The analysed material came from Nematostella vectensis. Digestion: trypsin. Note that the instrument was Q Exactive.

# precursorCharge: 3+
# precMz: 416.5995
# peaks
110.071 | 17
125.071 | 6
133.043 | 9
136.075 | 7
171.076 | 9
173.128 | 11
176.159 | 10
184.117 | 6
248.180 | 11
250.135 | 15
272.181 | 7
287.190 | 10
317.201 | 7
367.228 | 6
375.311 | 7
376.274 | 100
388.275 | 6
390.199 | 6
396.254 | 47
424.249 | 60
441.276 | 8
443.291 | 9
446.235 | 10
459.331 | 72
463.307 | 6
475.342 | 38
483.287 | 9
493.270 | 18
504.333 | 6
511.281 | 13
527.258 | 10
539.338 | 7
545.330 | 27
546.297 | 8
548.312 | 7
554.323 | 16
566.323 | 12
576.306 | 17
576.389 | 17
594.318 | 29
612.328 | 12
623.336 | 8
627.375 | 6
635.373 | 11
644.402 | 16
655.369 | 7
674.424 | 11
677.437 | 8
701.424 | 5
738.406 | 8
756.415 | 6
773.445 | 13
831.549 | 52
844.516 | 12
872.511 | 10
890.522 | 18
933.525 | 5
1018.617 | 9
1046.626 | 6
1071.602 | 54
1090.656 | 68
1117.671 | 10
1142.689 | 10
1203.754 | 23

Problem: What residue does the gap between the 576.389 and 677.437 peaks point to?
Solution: Here the gap is 101.048, a match for threonine (T) with its residue mass of 101.048.

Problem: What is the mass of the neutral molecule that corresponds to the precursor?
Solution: It is 1246.777 Da, since (m/z − 1.00728) × 3 gives that value.

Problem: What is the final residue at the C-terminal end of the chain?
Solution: K, lysine.

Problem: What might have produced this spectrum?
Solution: [TMT6plex]-RGQTTVK[TMT6plex] [99%]

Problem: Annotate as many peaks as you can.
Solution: 376.27: y1, 443.29: b2, 475.34: y2, 554.32: b3-NH3, 576.39: y3, 655.37: b4-NH3, 677.44: y4, 756.42: b5-NH3, 773.45: b5, 844.52: a6, 872.51: b6

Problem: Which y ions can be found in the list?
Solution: y1, y2, y3 and y4.

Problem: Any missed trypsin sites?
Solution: 1 skipped, after R1.

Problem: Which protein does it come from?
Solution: FERM, RhoGEF and pleckstrin domain-containing protein 2 (NEMVEDRAFT_v1g216385, A7SRN5), residues 20 to 26.